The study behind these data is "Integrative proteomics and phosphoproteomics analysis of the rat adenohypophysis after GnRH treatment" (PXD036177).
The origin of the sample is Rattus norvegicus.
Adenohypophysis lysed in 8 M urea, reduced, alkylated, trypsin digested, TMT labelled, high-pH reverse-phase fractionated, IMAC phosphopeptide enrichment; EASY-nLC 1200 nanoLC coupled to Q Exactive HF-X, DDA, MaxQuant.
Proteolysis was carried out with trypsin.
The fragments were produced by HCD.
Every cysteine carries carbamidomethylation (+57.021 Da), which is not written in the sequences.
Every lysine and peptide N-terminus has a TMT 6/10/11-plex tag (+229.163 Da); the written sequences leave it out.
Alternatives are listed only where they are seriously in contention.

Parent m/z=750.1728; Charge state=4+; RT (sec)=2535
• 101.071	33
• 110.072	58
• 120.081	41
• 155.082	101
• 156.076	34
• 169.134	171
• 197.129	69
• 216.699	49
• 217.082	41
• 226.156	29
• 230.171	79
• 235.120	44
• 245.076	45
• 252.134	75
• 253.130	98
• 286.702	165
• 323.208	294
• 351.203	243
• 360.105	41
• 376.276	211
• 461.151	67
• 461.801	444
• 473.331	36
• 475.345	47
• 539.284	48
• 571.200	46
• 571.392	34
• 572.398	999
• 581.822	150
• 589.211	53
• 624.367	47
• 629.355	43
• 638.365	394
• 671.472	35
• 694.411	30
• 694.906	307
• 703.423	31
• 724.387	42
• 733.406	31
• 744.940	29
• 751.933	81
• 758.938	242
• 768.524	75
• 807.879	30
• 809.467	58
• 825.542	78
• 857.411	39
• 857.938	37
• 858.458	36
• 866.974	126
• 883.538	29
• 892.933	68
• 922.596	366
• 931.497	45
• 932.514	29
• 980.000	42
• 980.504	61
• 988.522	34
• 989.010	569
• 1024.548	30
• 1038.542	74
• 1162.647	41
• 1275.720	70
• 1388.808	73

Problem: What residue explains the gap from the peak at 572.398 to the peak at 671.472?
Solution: The gap equals 99.074 and corresponds to valine (V), which has a residue mass of 99.068.

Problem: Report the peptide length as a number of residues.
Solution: Residue count: 21.

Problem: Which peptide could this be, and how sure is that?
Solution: KESEETIIQTDEDVPGPVPVK
Posterior probability: 99%
Could also be: none in contention

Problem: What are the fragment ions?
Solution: 101.071 is immonium Q, 155.082 is int(PG), 169.134 is int(VP-28), 197.129 is int(VP), 217.082 is int(ES), 230.171 is whole tag, 245.076 is int(DE), 252.134 is int(PGP), 286.702 is y3(2+), 351.203 is int(VPGP), 360.105 is int(DED), 376.276 is y1, 461.151 is int(TDED), 461.801 is y7(2+), 475.345 is y2, 572.398 is y3, 581.822 is b6(2+), 624.367 is y10-18(2+), 629.355 is b7-18(2+), 638.365 is b7(2+), 671.472 is y4, 694.906 is b8(2+), 758.938 is b9(2+), 768.524 is y5, 809.467 is b10(2+), 825.542 is y6, 858.458 is b11-17(2+), 866.974 is b11(2+), 922.596 is y7, 931.497 is b12(2+), 980.000 is b13-18(2+), 980.504 is b13-17(2+), 989.010 is b13(2+), 1038.542 is b14(2+), 1162.647 is b6, 1275.720 is b7, 1388.808 is b8

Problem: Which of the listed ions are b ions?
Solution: b6, b7, b8, b9, b10, b11, b12, b13 and b14.

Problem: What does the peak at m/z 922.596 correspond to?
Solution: mz=922.596; ion=y7; description=the last 7 residues (PGPVPVK), charge 1+

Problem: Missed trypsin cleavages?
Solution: 1 (after K1).